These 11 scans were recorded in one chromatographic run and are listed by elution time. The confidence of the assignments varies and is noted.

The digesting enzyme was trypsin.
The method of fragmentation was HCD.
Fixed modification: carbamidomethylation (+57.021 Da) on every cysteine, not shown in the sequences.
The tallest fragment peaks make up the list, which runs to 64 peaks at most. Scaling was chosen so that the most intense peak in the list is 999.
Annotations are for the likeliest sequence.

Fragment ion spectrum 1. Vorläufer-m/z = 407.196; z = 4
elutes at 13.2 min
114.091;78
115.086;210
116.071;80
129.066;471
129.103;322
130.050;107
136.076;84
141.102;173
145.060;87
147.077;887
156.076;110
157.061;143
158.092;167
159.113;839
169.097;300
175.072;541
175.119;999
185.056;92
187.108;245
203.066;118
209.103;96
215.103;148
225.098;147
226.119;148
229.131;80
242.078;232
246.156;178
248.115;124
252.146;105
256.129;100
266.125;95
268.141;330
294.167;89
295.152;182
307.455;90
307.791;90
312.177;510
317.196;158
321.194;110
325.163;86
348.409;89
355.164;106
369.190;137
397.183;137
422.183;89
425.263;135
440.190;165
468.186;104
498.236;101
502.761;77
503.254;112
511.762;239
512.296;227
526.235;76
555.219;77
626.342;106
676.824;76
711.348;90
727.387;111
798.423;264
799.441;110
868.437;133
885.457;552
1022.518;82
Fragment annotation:
- y1+ +R, 175.12
- y2+ +H, 312.18
- y3+ +L, 425.26
- y4+ +S, 512.30
- y5+ +N, 626.34
- y6+ +T, 727.39
- y7+ +A, 798.42
- y8+ +S, 885.46
- y9+ +H, 1022.52
- y9++, 511.76
- y13++, 676.82
- b2+ +SS, 175.07
- y1-NH3+, 158.09
- y2-H2O+, 294.17
- y2-NH3+, 295.15
- y8-NH3+, 868.44
- y9-H2O++, 502.76
- b2-H2O+, 157.06
- b3-H2O+, 256.13
- a2+, 147.08
- int. GA, 129.07
- int. SG, 145.06
- int. SV-CO, 159.11
- int. SV-H2O, 169.10
- int. DS-H2O, 185.06
- int. SV, 187.11
- int. DS, 203.07
- int. AH, 209.10
- int. VD, 215.10
- int. HS, 225.10
- int. GAH, 266.13
- int. HSAT, 397.18
What it could be:
  SSVDSGAHSATNSLHR, probability 99%
Backbone bonds with an ion: 11 of 15
Neutral mass: 1624.755 Da
Order not fixed by the main ion series: D4-A7

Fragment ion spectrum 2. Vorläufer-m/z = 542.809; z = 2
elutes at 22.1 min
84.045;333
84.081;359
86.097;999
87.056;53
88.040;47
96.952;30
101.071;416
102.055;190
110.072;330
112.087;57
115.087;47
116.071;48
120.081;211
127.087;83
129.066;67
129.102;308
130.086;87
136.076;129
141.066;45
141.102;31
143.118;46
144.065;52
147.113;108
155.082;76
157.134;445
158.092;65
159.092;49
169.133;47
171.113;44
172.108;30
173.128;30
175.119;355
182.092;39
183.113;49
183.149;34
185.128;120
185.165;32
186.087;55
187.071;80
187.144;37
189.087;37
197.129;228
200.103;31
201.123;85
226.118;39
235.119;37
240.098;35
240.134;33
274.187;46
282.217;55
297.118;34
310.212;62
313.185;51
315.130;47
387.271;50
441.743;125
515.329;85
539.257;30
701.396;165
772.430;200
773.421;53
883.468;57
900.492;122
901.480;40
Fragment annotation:
- y1+ +R, 175.12
- y2+ +V, 274.19
- y3+ +L, 387.27
- y4+ +Q, 515.33
- y6+ +GE, 701.40
- y7+ +A, 772.43
- y8+ +Q, 900.49
- b2+ +AI, 185.13
- b3+ +Q, 313.19
- y1-NH3+, 158.09
- y8-NH3+, 883.47
- y8-H2O++, 441.74
- a2+, 157.13
- int. GEQ-H2O, 297.12
- int. GEQ, 315.13
- E-H2O immonium, 84.05
- L/I immonium, 86.10
- Q immonium, 101.07
- E immonium, 102.06
- R-NH3 immonium, 112.09
What it could be:
  AIQAGEQLVR, probability 50%
  ALQAGEQLVR, probability 50%
The sequence fits with Ile and with Leu.
Neutral mass: 1083.603 Da

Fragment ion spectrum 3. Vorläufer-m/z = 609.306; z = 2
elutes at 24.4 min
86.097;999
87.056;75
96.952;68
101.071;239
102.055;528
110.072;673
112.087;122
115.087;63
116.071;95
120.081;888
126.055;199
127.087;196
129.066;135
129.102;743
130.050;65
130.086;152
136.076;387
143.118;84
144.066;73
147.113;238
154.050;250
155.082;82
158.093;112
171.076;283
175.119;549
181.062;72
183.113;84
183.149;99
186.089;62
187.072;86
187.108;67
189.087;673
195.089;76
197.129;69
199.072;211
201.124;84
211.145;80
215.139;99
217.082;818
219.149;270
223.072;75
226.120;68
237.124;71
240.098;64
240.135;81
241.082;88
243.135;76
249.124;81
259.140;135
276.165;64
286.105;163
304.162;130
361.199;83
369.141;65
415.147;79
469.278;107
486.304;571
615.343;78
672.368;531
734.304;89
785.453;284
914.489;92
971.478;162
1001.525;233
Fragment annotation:
- y1+ +R, 175.12
- y2+ +T, 276.17
- y4+ +PL, 486.30
- y5+ +E, 615.34
- y6+ +G, 672.37
- y7+ +L, 785.45
- y8+ +E, 914.49
- y9+ +S, 1001.53
- b2+ +SE, 217.08
- y1-NH3+, 158.09
- y2-NH3+, 259.14
- y4-NH3+, 469.28
- b2-H2O+, 199.07
- b3-H2O+, 286.11
- b4-H2O+, 415.15
- a2+, 189.09
- int. PL-CO, 183.15
- int. GE, 187.07
- int. LT-H2O, 197.13
- int. PL, 211.15
- int. LT, 215.14
- int. EL, 243.14
- L/I immonium, 86.10
- E immonium, 102.06
- R-NH3 immonium, 112.09
What it could be:
  SESELGEPLTR, probability 99%
Backbone bonds with an ion: 8 of 10
Neutral mass: 1216.597 Da
Order not fixed by the main ion series: S1-E2, P8-L9

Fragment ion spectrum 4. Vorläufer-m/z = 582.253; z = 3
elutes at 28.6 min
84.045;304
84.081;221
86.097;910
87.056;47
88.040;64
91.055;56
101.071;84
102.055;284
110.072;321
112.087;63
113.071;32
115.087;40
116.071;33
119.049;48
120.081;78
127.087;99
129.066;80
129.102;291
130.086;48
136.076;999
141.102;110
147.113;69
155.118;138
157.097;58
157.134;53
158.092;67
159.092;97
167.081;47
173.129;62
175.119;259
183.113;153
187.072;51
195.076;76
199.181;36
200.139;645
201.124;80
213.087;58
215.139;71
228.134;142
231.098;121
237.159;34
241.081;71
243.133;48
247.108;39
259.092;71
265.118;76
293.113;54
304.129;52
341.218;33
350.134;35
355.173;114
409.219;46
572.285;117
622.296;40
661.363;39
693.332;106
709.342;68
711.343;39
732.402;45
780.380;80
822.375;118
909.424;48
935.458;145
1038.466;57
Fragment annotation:
- y1+ +R, 175.12
- y3+ +AY, 409.22
- y4+ +Y, 572.29
- y5+ +H, 709.34
- y5++, 355.17
- y6+ +A, 780.38
- y7+ +E, 909.42
- y8+ +E, 1038.47
- b2+ +EE, 259.09
- y1-NH3+, 158.09
- b2-H2O+, 241.08
- a1+, 102.06
- a2+, 231.10
- int. YEG, 350.13
- E-H2O immonium, 84.05
- H immonium, 110.07
- R-NH3 immonium, 112.09
- Y immonium, 136.08
What it could be:
  EEYEGVEEAHYAYR, probability 99%
Backbone bonds with an ion: 8 of 13
Neutral mass: 1743.737 Da
Order not fixed by the main ion series: Y3-V6, A12-Y13

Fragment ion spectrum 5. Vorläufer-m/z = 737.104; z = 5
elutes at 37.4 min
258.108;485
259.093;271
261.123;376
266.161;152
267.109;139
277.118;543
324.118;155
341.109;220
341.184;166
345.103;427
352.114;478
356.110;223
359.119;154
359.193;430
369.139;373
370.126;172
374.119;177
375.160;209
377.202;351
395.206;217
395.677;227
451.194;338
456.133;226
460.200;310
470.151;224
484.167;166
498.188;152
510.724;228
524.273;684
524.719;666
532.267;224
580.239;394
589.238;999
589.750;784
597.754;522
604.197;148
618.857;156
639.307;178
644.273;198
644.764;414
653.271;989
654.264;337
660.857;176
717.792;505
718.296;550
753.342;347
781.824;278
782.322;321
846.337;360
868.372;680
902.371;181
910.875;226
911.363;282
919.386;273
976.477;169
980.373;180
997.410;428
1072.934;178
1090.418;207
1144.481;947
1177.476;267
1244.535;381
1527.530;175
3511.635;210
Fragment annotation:
- y3+ +ETK, 377.20
- y4+ +F, 524.27
- y5+ +D, 639.31
- y6+ +N, 753.34
- y7+ +D, 868.37
- y8+ +E, 997.41
- y9+ +F, 1144.48
- b2+ +HK, 266.16
- b3+ +E, 395.21
- b4+ +H, 532.27
- b6++ +EE, 395.68
- b7+ +E, 919.39
- b7++, 460.20
- b8++ +E, 524.72
- b9+ +E, 1177.48
- b9++, 589.24
- b10++ +Q, 653.27
- b11++ +E, 717.79
- b12++ +Q, 781.82
- b13++ +E, 846.34
- b14++ +E, 910.88
- y3-H2O+, 359.19
- y8-NH3+, 980.37
- b5-NH3+, 644.27
- b7-NH3+, 902.37
- b7-H2O++, 451.19
- b9-H2O++, 580.24
- b10-NH3++, 644.76
- int. EQ, 258.11
- int. EE, 259.09
- int. PY, 261.12
- int. EH, 267.11
- int. FE, 277.12
- int. DEN-H2O, 341.11
- int. DND, 345.10
- int. EED-H2O, 356.11
- int. DEN, 359.12
- int. EED, 374.12
- b11++ M+1, 718.30
- b12++ M+1, 782.32
What it could be:
  HKEHEEEEEQEQEEDENPYVFEDNDFETK, probability 99%
Backbone bonds with an ion: 19 of 28
Neutral mass: 3680.484 Da
Order not fixed by the main ion series: H1-K2, D15-V20, E27-K29

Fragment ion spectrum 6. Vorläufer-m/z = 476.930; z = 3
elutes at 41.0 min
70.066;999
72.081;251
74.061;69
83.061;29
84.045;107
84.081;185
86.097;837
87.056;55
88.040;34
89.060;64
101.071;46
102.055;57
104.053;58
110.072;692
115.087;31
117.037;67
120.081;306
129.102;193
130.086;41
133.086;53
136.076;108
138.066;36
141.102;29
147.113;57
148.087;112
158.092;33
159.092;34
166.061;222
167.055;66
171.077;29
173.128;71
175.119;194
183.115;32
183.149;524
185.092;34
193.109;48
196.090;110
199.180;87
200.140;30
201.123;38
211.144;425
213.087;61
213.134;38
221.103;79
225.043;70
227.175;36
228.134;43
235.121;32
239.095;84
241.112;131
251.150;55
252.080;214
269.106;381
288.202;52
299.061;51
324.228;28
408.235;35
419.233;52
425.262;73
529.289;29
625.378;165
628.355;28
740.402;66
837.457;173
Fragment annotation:
- y1+ +R, 175.12
- y2+ +L, 288.20
- y3+ +H, 425.26
- y3++, 213.13
- y5+ +SL, 625.38
- y6+ +D, 740.40
- y7+ +P, 837.46
- y7++, 419.23
- b2+ +MH, 269.11
- y1-NH3+, 158.09
- y3-NH3+, 408.24
- a2+, 241.11
- int. SL-CO, 173.13
- int. SL-H2O, 183.12
- int. PL-CO, 183.15
- int. PD-CO, 185.09
- int. LL-CO, 199.18
- int. SL, 201.12
- int. PL, 211.14
- int. PD, 213.09
- int. LL, 227.18
- int. HP, 235.12
- int. LH, 251.15
- int. PLL, 324.23
- P immonium, 70.07
- L/I immonium, 86.10
- D immonium, 88.04
- M immonium, 104.05
- H immonium, 110.07
What it could be:
  MHPLLPDSLHLR, probability 99%
Backbone bonds with an ion: 7 of 11
Neutral mass: 1427.768 Da
Order not fixed by the main ion series: M1-H2, P3-L5, S8-L9

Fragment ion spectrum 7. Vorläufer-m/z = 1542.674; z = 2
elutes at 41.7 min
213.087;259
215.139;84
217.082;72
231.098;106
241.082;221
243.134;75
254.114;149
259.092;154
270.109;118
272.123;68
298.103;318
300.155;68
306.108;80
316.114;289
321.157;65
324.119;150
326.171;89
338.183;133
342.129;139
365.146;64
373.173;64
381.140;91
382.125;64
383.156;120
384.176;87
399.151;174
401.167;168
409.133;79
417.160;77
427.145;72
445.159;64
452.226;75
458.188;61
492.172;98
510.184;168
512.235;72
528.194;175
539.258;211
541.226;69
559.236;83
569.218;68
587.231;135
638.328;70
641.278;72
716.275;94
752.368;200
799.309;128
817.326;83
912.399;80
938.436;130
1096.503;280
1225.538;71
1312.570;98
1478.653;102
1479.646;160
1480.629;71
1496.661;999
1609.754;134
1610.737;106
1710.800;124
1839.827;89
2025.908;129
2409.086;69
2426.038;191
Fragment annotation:
- y2+ +YR, 338.18
- y3+ +N, 452.23
- y4+ +S, 539.26
- y5+ +V, 638.33
- y6+ +N, 752.37
- y8+ +GE, 938.44
- y10+ +GT, 1096.50
- y11+ +E, 1225.54
- y12+ +S, 1312.57
- y14+ +PS, 1496.66
- y15+ +L, 1609.75
- y16+ +T, 1710.80
- y17+ +E, 1839.83
- y19+ +GE, 2025.91
- y23+, 2426.04
- b3+ +EGE, 316.11
- b4+ +E, 445.16
- y2-NH3+, 321.16
- y14-H2O+, 1478.65
- y14-NH3+, 1479.65
- b3-H2O+, 298.10
- b4-H2O+, 427.15
- b5-H2O+, 528.19
- b6-H2O+, 641.28
- b9-H2O+, 912.40
- a4+, 417.16
- int. ET-H2O, 213.09
- int. TL, 215.14
- int. SE, 217.08
- int. ET, 231.10
- int. EE-H2O, 241.08
- int. PSS-H2O, 254.11
- int. EE, 259.09
- int. PSS, 272.12
- int. SNY, 365.15
- int. PSSE, 401.17
- int. PSSEG, 458.19
- int. PSSEGT, 559.24
- int. PSSEGE, 587.23
What it could be:
  EGEETLPSSEGEETLPSSEGTGENVSNYR, probability 99%
Backbone bonds with an ion: 17 of 28
Neutral mass: 3083.333 Da
Order not fixed by the main ion series: E1-E3, T5-L6, P7-E10, G11-E12, P16-S17, G20-T21, G22-E23, Y28-R29

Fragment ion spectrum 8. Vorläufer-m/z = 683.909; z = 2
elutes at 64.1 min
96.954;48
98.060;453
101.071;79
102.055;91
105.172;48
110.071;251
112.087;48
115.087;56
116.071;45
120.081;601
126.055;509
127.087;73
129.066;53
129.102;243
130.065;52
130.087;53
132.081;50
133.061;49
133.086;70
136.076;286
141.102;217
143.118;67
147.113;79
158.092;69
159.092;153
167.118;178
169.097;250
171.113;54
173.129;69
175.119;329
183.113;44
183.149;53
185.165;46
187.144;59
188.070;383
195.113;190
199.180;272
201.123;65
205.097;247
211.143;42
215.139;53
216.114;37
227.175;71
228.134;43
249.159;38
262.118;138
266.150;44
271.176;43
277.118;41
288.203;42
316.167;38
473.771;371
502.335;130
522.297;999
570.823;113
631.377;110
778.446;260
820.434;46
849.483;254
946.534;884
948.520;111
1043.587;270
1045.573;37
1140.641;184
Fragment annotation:
- y1+ +R, 175.12
- y2+ +L, 288.20
- y4+ +TL, 502.34
- y5+ +E, 631.38
- y6+ +F, 778.45
- y7+ +A, 849.48
- y8+ +P, 946.53
- y8++, 473.77
- y9+ +P, 1043.59
- y9++, 522.30
- y10+ +P, 1140.64
- y10++, 570.82
- b2+ +LI, 227.18
- y1-NH3+, 158.09
- y2-NH3+, 271.18
- b9-H2O+, 948.52
- a2+, 199.18
- int. PA-CO, 141.10
- int. PP-CO, 167.12
- int. PA, 169.10
- int. IP-CO, 183.15
- int. TL-CO, 187.14
- int. PP, 195.11
- int. IP, 211.14
- int. TL, 215.14
- int. PPA, 266.15
- int. FE, 277.12
- int. PAF, 316.17
- E immonium, 102.06
- R-NH3 immonium, 112.09
- F immonium, 120.08
What it could be:
  LIPPPAFETLLR, probability 99%
Backbone bonds with an ion: 9 of 11
Neutral mass: 1365.803 Da
Order not fixed by the main ion series: T9-L10

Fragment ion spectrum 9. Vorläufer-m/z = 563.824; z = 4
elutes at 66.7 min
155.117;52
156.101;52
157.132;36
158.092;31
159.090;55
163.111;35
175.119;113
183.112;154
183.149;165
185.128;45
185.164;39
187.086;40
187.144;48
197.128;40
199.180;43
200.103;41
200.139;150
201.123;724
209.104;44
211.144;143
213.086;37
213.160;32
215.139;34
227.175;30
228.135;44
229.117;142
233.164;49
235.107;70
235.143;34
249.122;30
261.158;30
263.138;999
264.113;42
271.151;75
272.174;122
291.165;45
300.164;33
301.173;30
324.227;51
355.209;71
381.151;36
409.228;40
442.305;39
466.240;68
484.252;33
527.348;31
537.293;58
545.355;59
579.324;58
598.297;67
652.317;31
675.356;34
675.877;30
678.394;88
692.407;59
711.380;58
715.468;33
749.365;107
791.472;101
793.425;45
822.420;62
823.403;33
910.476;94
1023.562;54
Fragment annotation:
- y3+ +HAK, 355.21
- y4+ +E, 484.25
- y5+ +N, 598.30
- y5+++, 200.10
- y6+ +L, 711.38
- y8+ +AQ, 910.48
- y9+ +L, 1023.56
- b2+ +DL, 229.12
- b8+, 793.43
- y2-H2O+, 200.14
- y4-H2O+, 466.24
- a2+, 201.12
- int. LLP, 324.23
- int. NEH, 381.15
What it could be:
  DLVLSHGALLPLLAQLNEHAK, probability 45%
  DLVLSHGALIPLLAQLNEHAK, probability 45%
The sequence fits with Ile and with Leu.
Neutral mass: 2251.267 Da

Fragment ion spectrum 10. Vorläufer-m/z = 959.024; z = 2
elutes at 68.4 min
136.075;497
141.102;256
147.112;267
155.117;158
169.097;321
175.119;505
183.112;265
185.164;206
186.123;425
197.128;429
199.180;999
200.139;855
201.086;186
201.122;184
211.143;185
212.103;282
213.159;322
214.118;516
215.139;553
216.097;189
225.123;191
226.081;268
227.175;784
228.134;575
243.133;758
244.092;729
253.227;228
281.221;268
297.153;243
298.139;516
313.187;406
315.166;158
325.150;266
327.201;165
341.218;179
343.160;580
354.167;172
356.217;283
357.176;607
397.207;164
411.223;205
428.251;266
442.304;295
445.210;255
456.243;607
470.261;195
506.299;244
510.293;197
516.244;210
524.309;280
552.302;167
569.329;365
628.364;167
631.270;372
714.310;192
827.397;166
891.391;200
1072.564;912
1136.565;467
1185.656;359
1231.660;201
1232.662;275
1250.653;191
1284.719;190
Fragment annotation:
- y1+ +K, 147.11
- y4+ +M(ox)LV, 506.30
- y10+, 1136.57
- b2+ +IL, 227.18
- b3+ +E, 356.22
- b4+ +N, 470.26
- b5+ +V, 569.33
- y4-CH4SO+, 442.30
- y6-CH4SO+, 628.36
- y10-CH4SO+, 1072.56
- y11-CH4SO+, 1185.66
- y12-CH4SO+, 1284.72
- b5-NH3+, 552.30
- a2+, 199.18
What it could be:
  ILENVVLPAEFADM(ox)LVK, probability 90%
Backbone bonds with an ion: 7 of 16
Neutral mass: 1916.033 Da
Order not fixed by the main ion series: V6-L7, P8-D13, M14-V16

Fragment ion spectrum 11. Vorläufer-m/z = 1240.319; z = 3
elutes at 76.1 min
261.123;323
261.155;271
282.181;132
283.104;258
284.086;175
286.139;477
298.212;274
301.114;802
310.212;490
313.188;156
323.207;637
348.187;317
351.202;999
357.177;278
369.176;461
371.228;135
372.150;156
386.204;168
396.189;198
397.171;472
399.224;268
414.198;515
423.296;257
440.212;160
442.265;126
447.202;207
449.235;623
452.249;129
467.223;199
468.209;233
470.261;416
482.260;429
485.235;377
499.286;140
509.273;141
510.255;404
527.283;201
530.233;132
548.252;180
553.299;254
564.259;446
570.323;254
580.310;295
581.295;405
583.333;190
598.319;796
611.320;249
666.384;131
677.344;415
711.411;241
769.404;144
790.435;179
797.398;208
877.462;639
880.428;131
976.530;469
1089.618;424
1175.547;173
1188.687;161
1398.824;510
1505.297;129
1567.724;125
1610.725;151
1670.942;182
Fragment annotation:
- y2+ +NK, 261.16
- y3+ +S, 348.19
- y4+ +T, 449.24
- y5+ +D, 564.26
- y6+ +L, 677.34
- y7+ +L, 790.44
- y8+ +S, 877.46
- y9+ +V, 976.53
- y10+ +I, 1089.62
- y11+ +V, 1188.69
- y13+ +PL, 1398.82
- y16+ +GNT, 1670.94
- b3+ +QGD, 301.11
- b4+ +L, 414.20
- b5+ +I, 527.28
- b6+ +A, 598.32
- b3-H2O+, 283.10
- b3-NH3+, 284.09
- b4-H2O+, 396.19
- b4-NH3+, 397.17
- b5-H2O+, 509.27
- b5-NH3+, 510.26
- b6-H2O+, 580.31
- b6-NH3+, 581.30
- a4+, 386.20
- a5+, 499.29
- a6+, 570.32
- int. PY, 261.12
- int. AIP, 282.18
- int. GDL, 286.14
- int. LIA, 298.21
- int. PLV, 310.21
- int. PPGV, 351.20
- int. GDLI, 399.22
- int. PLVI, 423.30
- int. PYW, 447.20
- int. PYWT, 548.25
- int. PPGVPY, 611.32
What it could be:
  QGDLIAIPPGVPYWTYNYGNTPLVIVSLLDTSNK, probability 99%
Backbone bonds with an ion: 16 of 33
Neutral mass: 3717.935 Da
Order not fixed by the main ion series: Q1-D3, I7-Y18, G19-T21, P22-L23, N33-K34